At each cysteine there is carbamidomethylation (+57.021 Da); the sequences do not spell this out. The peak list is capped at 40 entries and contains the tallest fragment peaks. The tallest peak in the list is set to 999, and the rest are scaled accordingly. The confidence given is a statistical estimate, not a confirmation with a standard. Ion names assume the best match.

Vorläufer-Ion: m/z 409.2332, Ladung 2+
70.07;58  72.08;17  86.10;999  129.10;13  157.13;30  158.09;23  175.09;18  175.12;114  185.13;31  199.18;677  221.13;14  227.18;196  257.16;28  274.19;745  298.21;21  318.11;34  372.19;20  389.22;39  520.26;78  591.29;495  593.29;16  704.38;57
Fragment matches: 175.12 [y(1)], 274.19 [y(2)], 520.26 [y(4)], 591.29 [y(5)], 704.38 [y(6)], 227.18 [b(2)], 298.21 [b(3)], 158.09 [y(1)-NH3], 257.16 [y(2)-NH3], 372.19 [y(3)-NH3], 199.18 [a(2)], 157.13 [internal LA-CO], 185.13 [internal LA], 318.11 [internal AMD], 72.08 [immonium V], 86.10 [immonium L/I]
Interpretation: LLAMDVR
Est. probability: 99%
Could also be: n/a
Formula: C35H64N10O10S; Calculated mass: 816.4528 Da; Intensity explained: 96%; Bonds covered: 5 of 6; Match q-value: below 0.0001; Source protein: Alanine--tRNA ligase (alaS, Q0RF65); Neutral mass: 816.452 Da; Residues the ladder does not order: M4-D5

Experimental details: Source species: Frankia alni ACN14a. The sample: strain: ACN14a. Peptides were produced with trypsin as the protease. The mass spectrometer used for acquisition was Q Exactive.